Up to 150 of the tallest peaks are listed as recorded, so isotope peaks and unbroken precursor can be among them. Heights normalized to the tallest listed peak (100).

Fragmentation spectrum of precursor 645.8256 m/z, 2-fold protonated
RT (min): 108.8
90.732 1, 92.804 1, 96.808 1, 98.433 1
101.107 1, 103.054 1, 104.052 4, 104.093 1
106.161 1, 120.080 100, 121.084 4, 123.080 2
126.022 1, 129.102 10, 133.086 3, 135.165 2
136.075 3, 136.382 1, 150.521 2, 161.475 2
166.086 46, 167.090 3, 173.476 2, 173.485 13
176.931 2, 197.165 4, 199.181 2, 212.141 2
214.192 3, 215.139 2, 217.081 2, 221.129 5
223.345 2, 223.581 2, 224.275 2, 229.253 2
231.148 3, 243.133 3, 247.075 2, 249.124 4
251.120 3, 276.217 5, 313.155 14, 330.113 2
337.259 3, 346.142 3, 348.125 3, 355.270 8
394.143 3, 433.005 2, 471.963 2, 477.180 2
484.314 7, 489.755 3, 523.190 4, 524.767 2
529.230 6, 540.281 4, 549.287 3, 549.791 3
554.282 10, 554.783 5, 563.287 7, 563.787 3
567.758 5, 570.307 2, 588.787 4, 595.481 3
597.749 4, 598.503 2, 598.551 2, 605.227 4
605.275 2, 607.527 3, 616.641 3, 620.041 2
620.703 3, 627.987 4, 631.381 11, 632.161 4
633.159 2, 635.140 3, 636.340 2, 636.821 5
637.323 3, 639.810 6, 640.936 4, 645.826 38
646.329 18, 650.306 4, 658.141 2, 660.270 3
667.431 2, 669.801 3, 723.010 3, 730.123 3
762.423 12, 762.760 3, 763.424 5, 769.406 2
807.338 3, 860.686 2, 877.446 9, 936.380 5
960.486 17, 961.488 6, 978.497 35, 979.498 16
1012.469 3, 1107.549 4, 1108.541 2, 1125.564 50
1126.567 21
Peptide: KLIEFMDTFF (almost certain)
Modified residues: none
Elemental formula: C63H91N11O16S
Explained intensity: 72%
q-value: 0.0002
Taxon: Homo sapiens
Neutral mass: 1289.637 Da
Residues the ladder does not order: K1-I3
Annotated peaks:
y1: 166.09
y2: 313.16
y4: 529.23
y5: 660.27
y6: 807.34
y7: 936.38
b3: 355.27
b4: 484.31
b5: 631.38
b6: 762.42
b7: 877.45
b8: 978.50
b8++: 489.76
b9: 1125.56
b9++: 563.29
b3-H2O: 337.26
b8-H2O: 960.49
b9-H2O: 1107.55
b9-H2O++: 554.28
a1: 101.11
a2: 214.19
p-H2O++: 636.82
p++: 645.83
internal IE-CO: 215.14
internal DT: 217.08
internal TF-CO: 221.13
internal IE: 243.13
internal MD: 247.08
internal TF: 249.12
internal MDT-H2O: 330.11
internal MDT: 348.13
internal FMD: 394.14
imm(M): 104.05
imm(F): 120.08
imm(F) isotope: 121.08
y1 isotope: 167.09
b9-H2O++ isotope: 554.78
b9++ isotope: 563.79
p-H2O++ isotope: 637.32
p++ isotope: 646.33
b6 isotope: 763.42
b8-H2O isotope: 961.49
b8 isotope: 979.50
b9 isotope: 1126.57

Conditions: Material from Homo sapiens was analysed. Sample details: run type: fraction series; strain: SK-N-MC expressing HLA-A*02:01; material: cells; health: Ewing sarcoma; treatment: interferon gamma; dose: 100 IU/mL; time: 24 h; extract: HLA class I peptides (bb7.2 immunoprecipitation); fraction: 1. Data were acquired on peptides that had not been treated with a protease. Acquisition details: instrument Orbitrap Fusion, fragmentation HCD.